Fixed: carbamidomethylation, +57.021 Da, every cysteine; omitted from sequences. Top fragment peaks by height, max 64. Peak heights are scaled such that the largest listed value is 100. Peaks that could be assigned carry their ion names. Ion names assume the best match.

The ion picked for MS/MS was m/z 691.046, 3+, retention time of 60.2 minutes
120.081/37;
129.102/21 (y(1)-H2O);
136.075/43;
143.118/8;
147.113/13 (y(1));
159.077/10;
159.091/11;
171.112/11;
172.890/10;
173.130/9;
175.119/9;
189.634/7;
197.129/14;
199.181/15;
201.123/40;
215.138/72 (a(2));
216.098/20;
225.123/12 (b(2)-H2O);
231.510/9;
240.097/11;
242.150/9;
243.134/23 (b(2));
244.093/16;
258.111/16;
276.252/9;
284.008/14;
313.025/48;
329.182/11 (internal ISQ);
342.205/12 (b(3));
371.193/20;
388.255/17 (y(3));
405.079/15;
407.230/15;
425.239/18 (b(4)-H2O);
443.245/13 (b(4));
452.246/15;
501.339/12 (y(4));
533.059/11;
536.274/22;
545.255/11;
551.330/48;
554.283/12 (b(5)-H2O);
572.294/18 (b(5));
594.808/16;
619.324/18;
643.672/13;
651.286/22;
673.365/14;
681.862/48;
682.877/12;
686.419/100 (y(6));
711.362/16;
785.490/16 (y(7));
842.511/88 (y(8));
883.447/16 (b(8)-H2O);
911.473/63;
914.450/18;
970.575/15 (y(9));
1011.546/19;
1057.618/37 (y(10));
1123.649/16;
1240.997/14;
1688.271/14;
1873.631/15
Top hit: EIVTEIESISQGVGQIQLK
Certainty: almost certain
Competing matches: -
Mods: none
Chemical formula: C90H155N23O32
Intensity explained: 38%
Backbone bonds with an ion: 12 of 18
Species: Homo sapiens
Observed mass: 2070.116 Da
Stretches of unproven order: E1-I2, I6-I9, G14-Q15, Q17-L18

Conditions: The analysed material came from Homo sapiens. Digestion of the proteins employed trypsin. These are HCD spectra.